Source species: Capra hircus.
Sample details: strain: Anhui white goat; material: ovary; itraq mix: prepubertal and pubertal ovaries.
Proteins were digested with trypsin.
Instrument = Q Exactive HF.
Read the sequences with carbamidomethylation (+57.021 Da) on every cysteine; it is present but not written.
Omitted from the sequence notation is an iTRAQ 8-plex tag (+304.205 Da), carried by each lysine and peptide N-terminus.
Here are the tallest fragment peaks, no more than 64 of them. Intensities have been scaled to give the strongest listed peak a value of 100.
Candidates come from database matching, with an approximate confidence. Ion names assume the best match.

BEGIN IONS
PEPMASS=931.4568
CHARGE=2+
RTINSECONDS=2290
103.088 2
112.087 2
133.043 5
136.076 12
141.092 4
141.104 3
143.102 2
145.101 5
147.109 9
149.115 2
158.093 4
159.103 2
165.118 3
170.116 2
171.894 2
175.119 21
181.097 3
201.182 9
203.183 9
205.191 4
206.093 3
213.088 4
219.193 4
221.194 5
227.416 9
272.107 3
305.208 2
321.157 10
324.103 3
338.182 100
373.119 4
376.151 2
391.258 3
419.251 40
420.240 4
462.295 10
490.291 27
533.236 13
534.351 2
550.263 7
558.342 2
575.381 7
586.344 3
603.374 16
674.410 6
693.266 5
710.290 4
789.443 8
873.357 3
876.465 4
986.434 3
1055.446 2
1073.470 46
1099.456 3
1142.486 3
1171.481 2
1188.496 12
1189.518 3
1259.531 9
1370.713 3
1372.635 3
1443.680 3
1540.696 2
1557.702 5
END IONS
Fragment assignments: 112.087 imm. R-NH3; 133.043 imm. C(cam); 136.076 imm. Y; 158.093 y1-NH3; 175.119 y1; 213.088 int. PD; 321.157 y2-NH3; 324.103 int. YC; 338.182 y2; 373.119 int. CPD; 376.151 int. PDY; 391.258 a1; 419.251 b1; 462.295 a2; 490.291 b2; 533.236 y4-NH3; 550.263 y4; 575.381 a3; 586.344 b3-NH3; 603.374 b3; 674.410 b4; 693.266 y5-NH3; 710.290 y5; 789.443 b5; 873.357 y6; 876.465 b6; 986.434 y7; 1055.446 y8-H2O; 1073.470 y8; 1171.481 y9-NH3; 1188.496 y9; 1259.531 y10; 1372.635 y11; 1443.680 y12
Best candidate: NALAN[Deamidated]SLYCPDYR [very strong, 99%]
Modified residues: deamidation on N5 | Molecular formula: C74[13C]7H124N21[15N]O26S | Theoretical neutral mass: 1860.8983 Da | Intensity explained: 78% | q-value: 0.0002 | Neutral mass: 1860.899 Da